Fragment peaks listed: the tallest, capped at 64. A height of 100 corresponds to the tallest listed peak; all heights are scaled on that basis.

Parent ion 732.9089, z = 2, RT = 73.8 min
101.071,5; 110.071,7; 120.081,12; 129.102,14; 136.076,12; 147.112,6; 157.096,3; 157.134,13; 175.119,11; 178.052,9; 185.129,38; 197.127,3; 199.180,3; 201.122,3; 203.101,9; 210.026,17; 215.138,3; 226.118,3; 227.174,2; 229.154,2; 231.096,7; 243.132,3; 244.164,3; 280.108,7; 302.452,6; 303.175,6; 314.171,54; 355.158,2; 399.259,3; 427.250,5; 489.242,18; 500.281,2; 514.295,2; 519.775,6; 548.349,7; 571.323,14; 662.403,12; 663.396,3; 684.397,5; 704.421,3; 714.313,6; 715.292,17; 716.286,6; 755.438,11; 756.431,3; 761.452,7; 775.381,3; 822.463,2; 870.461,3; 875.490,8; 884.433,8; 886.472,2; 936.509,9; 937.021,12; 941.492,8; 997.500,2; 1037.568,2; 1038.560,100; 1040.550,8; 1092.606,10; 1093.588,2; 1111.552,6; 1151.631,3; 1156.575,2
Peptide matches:
1. LAELPADALGPLQ(+0.98)R: leaning, 65%
2. none of these: doubtful, 35%
Observed mass: 1463.803 Da
Ions assigned:
  157.134 a2
  175.119 y1
  185.129 b2
  215.138 internal EL-CO
  243.132 internal EL
  314.171 b3
  355.158 internal PADA
  399.259 a4
  427.250 b4
  514.295 y4
  519.775 y10^2
  571.323 y5
  684.397 y6
  755.438 y7
  870.461 y8
  941.492 y9
  1038.560 y10
  1151.631 y11

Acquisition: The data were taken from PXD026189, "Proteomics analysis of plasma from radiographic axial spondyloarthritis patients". Sample organism: Homo sapiens. The sample: material: depleted plasma; treatment: adalimumab; clinical group: axial spondyloarthritis, responder. Cleaved with trypsin. MS used: Q Exactive HF.